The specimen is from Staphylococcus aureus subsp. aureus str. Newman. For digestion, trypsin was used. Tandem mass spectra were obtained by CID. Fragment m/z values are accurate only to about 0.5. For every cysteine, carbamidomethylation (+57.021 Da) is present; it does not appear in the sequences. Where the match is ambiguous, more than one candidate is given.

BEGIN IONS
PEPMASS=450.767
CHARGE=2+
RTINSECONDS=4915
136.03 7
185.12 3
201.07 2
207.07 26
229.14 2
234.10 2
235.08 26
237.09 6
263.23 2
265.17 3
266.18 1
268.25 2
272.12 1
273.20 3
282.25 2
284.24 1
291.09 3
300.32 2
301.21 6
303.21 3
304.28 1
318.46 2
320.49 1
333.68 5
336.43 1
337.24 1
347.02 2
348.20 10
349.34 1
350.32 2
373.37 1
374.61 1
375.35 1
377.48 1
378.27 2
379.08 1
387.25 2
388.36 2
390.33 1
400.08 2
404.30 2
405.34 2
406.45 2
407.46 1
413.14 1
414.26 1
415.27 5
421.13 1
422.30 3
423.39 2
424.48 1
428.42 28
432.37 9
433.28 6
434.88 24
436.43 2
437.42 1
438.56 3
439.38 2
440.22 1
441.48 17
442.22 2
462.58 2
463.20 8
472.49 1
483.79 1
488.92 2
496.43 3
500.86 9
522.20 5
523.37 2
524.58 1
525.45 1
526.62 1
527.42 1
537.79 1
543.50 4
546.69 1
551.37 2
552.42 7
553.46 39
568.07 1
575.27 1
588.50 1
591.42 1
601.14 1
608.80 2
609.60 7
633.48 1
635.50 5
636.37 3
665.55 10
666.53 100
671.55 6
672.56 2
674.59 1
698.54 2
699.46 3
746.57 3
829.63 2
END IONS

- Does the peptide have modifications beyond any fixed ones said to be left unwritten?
  Yes. To report: a heavy SILAC label on K8.

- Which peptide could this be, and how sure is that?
  1) AYIGDILK(+8), 0.99

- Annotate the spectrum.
  immonium Y at 136.03 | a2 at 207.07 | b2 at 235.08 | y2 at 268.25 | b3 at 348.20 | b4-H2O at 387.25 | p-H2O++ at 441.48 | y4 at 496.43 | y5 at 553.46 | y6 at 666.53 | b7 at 746.57 | y7 at 829.63

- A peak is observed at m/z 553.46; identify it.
  That's y5 at m/z 553.46, in other words the last 5 residues (GDILK), charge 1+.

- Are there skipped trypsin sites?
  Zero.